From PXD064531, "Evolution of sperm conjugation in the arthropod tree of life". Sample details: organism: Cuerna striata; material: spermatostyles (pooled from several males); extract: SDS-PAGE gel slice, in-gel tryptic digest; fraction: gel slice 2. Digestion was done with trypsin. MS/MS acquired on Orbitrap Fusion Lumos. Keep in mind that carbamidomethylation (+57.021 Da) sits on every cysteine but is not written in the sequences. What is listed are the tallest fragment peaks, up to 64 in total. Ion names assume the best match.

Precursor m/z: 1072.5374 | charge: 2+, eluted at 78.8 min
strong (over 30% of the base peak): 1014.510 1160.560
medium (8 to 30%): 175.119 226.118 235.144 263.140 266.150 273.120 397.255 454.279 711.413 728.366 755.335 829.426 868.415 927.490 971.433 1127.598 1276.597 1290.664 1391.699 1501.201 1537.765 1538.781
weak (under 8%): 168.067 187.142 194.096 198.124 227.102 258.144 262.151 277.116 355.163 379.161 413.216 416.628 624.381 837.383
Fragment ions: {"397.255": "y3 +HIK", "454.279": "y4 +G", "624.381": "y6 +GL", "711.413": "y7 +S", "927.490": "y9 +TD", "1014.510": "y10 +S", "1127.598": "y11 +I", "1290.664": "y12 +Y", "1391.699": "y13 +T", "1538.781": "y14 +F", "263.140": "b2 +VY", "837.383": "b8-NH3", "235.144": "a2", "258.144": "internal SGL", "273.120": "internal SQG", "379.161": "internal YSQ"}
Peptide: VYSQGAFTYISTDSGLGHIK [almost certain]
PTMs: none
Error: +0.8 ppm
Share of listed intensity explained: 44%
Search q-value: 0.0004
Precursor neutral mass: 2143.060 Da